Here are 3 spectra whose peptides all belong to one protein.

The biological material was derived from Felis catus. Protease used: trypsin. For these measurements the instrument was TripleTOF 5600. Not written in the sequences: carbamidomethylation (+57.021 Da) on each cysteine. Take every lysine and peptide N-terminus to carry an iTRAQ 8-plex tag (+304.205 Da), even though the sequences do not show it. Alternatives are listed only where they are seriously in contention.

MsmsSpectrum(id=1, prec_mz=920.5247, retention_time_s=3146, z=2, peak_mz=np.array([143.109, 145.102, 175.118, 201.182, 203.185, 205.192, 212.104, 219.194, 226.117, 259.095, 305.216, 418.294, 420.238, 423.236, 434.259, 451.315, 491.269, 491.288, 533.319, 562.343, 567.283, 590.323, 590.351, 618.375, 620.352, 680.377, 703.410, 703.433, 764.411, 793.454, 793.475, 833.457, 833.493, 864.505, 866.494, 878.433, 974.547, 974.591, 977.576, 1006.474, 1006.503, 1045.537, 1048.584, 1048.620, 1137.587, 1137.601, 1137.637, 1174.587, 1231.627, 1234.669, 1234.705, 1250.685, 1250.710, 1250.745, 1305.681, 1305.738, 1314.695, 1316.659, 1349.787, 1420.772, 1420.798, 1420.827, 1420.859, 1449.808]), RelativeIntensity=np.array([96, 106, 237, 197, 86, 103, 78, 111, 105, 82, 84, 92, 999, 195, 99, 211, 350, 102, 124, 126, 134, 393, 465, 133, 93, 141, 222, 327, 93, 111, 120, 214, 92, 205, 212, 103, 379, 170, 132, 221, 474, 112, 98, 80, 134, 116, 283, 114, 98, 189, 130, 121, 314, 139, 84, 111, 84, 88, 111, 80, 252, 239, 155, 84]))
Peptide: DAVIYPILVEFTR
Confidence: 99%
Lower-ranked matches: none close
Peak labels:
175.12  y1
420.24  b1
423.24  y3
491.27  b2
562.34  a3
590.35  b3
703.43  b4
866.49  b5
974.55  y8
1137.64  y9
1250.71  y10
1349.79  y11
1420.83  y12

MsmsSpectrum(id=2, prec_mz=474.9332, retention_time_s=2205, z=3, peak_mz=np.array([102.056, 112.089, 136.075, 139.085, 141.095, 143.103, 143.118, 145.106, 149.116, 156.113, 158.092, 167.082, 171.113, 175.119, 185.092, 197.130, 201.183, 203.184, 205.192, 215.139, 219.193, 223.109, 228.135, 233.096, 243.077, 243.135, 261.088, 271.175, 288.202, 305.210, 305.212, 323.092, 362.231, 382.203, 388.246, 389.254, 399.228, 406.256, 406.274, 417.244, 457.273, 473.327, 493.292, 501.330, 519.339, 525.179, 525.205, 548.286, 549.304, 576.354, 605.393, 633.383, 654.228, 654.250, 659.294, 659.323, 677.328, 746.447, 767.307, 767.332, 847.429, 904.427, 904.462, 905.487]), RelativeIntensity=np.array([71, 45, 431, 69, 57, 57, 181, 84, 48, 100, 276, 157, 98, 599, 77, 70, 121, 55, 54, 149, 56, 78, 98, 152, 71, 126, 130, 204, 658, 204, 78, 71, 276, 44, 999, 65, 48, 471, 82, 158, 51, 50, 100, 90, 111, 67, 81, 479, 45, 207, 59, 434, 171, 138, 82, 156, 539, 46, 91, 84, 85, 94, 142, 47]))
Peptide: TLGGLEMELR
Confidence: 99%
Lower-ranked matches: none close
Peak labels:
102.06  imm(E)
143.12  int LG-CO
158.09  y1-NH3
171.11  int LG
175.12  y1
215.14  int LE-CO
228.14  int LGG
233.10  int EM-CO
243.08  int EM-H2O
243.14  int LE
261.09  int EM
271.18  y2-NH3
288.20  y2
305.21  whole tag
399.23  y3-H2O
406.26  b1
417.24  y3
501.33  b2-H2O
519.34  b2
548.29  y4
605.39  a4
633.38  b4
659.32  y5-H2O
677.33  y5
847.43  y7
904.46  y8

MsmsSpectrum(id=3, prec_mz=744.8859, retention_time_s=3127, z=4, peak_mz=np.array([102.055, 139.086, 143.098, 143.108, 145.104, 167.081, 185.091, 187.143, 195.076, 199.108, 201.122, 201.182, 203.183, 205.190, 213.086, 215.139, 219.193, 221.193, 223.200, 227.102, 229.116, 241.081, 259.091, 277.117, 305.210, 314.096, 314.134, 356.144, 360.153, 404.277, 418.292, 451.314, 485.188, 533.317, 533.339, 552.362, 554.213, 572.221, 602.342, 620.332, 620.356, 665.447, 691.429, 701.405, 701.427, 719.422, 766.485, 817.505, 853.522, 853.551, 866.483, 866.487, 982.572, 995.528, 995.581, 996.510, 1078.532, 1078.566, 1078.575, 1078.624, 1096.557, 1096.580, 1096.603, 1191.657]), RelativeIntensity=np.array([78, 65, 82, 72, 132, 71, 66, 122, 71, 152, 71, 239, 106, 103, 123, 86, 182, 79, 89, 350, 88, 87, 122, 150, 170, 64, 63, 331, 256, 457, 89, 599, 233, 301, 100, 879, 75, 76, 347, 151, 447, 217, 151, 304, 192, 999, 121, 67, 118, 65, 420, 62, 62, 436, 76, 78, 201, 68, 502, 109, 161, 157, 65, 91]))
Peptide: VESVFETLVEDSPEEESTLTK
Confidence: 99%
Lower-ranked matches: none close
Peak labels:
102.06  imm(E)
167.08  int SP-H2O
185.09  int SP
187.14  int TL-CO
199.11  int PE-CO
201.12  int VE-CO
215.14  int TL
227.10  int PE
229.12  int VE
241.08  int EE-H2O
259.09  int EE
277.12  int FE
305.21  whole tag
314.13  int SPE
356.14  int PEE
404.28  b1
451.31  y1
485.19  int PEEE
533.32  b2
552.36  y2
602.34  b3-H2O
620.36  b3
665.45  y3
691.43  a4
701.41  b4-H2O
719.42  b4
766.49  y4
853.52  y5
866.49  b5
982.57  y6
995.53  b6
1078.58  b7-H2O
1096.58  b7
1191.66  b8-H2O

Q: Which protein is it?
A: Hypoxia up-regulated protein 1 (HYOU1, A0ABI7ZPE1).

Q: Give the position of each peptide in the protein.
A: TLGGLEMELR (269-278), DAVIYPILVEFTR (439-451), VESVFETLVEDSPEEESTLTK (556-576).

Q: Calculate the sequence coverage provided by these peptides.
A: They account for 44 of the protein's 1000 residues (4%).